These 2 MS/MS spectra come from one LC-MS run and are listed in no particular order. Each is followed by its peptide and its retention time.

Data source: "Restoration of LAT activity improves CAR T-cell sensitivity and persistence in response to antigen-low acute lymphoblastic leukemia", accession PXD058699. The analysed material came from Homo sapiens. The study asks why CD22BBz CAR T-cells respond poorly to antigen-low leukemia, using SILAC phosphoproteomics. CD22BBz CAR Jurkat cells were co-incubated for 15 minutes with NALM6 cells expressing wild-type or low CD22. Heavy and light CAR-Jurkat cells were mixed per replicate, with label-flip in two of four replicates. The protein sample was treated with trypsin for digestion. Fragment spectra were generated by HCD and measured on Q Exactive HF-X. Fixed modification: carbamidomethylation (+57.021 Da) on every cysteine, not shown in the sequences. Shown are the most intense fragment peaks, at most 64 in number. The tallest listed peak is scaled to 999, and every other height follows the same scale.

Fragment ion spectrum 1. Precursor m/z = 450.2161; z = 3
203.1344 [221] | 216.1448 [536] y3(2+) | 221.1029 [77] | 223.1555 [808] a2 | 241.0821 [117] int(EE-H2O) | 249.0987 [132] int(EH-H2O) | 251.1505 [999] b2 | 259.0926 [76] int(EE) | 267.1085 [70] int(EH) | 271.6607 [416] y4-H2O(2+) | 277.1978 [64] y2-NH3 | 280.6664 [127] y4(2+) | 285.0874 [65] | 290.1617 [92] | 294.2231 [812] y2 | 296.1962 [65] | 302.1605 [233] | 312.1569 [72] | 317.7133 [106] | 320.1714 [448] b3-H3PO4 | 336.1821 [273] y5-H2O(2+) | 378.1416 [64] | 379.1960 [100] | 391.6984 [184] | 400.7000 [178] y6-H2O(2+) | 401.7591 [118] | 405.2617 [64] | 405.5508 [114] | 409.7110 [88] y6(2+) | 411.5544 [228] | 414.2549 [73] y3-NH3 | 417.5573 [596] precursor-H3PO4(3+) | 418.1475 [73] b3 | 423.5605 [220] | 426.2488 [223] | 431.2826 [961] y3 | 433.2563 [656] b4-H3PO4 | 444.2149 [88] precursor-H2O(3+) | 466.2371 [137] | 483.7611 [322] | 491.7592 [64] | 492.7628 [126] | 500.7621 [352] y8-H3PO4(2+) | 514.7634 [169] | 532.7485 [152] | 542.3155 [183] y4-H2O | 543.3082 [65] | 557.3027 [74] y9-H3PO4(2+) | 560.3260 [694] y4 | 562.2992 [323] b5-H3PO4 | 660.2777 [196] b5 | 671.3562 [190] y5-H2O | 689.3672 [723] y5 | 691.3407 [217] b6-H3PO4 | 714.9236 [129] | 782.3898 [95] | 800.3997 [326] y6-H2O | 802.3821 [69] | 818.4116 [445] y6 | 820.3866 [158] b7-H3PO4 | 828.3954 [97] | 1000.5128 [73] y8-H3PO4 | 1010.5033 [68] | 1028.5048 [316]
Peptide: HIS[Phospho]IEEEHLR[Label:13C(6)] 0.99
Retention time: 39.7 min

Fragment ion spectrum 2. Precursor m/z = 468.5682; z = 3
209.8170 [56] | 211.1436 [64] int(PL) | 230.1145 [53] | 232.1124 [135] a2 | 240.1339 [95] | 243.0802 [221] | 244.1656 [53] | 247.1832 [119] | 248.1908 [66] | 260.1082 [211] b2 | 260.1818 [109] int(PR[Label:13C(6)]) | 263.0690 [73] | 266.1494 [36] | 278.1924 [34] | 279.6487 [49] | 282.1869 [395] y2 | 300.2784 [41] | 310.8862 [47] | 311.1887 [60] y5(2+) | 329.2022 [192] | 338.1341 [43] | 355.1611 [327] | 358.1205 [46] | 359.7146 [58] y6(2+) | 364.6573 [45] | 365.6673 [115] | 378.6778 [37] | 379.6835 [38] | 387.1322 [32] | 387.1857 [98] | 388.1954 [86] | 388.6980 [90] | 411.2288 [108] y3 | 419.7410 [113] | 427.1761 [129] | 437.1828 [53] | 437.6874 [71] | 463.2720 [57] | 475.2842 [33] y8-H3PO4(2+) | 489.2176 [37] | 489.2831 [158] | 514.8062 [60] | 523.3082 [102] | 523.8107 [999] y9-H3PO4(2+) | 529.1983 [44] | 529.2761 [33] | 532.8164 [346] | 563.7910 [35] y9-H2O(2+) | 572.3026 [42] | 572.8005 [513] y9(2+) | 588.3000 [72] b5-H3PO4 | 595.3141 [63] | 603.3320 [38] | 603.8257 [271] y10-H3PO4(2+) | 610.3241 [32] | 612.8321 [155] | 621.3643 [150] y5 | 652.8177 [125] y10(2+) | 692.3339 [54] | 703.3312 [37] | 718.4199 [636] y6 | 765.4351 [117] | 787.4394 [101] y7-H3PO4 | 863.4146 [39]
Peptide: VCPR[Label:13C(6)]S[Phospho]PPLETR[Label:13C(6)] 0.99
Retention time: 32.8 min